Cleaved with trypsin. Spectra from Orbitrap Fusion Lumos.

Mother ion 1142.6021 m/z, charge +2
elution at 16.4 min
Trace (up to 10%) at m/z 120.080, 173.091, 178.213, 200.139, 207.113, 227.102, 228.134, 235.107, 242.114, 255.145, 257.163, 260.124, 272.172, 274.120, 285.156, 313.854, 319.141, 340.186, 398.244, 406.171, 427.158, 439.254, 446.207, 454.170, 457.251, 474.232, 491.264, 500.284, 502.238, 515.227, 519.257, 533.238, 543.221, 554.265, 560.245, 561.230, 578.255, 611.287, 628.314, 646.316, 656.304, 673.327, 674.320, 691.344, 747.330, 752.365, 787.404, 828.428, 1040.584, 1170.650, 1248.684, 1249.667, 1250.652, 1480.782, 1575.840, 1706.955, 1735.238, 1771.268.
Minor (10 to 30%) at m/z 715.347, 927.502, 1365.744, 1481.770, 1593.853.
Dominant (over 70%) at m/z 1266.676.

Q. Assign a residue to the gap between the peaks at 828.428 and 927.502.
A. That is a gap of 99.074, so it matches valine (V) (residue mass 99.068).

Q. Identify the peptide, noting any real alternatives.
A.
- TASFGNILDVPEIVISGNGQPR (secure)

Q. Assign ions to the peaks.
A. y2 = 272.17; y4 = 457.25; y6 = 628.31; y7 = 715.35; y8 = 828.43; y9 = 927.50; y10 = 1040.58; y12 = 1266.68; y13 = 1365.74; y14 = 1480.78; y15 = 1593.85; y16 = 1706.96; b2 = 173.09; b3 = 260.12; b6 = 578.26; b7 = 691.34; y2-NH3 = 255.15; y5-NH3 = 554.27; y6-NH3 = 611.29; y15-H2O = 1575.84; b3-H2O = 242.11; b5-H2O = 446.21; b6-H2O = 560.25; b6-NH3 = 561.23; b7-H2O = 673.33; b7-NH3 = 674.32; b8-NH3 = 787.40; internal NI-CO = 200.14; internal SF-CO = 207.11; internal PE = 227.10; internal NI = 228.13; internal SF = 235.11; internal GNI = 285.16; internal FGN = 319.14; internal PEI = 340.19; internal SFGN = 406.17; internal VPEI = 439.25; imm F = 120.08

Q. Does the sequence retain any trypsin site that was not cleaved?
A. Missed cleavages: none.

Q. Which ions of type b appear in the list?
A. b2, b3, b6 and b7.

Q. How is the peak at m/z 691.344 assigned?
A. The peak at m/z 691.344 is b7: the first 7 residues (TASFGNI), charge 1+.

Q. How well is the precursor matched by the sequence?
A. The theoretical value, m/z 1142.6002, yields a relative error of +1.6 ppm.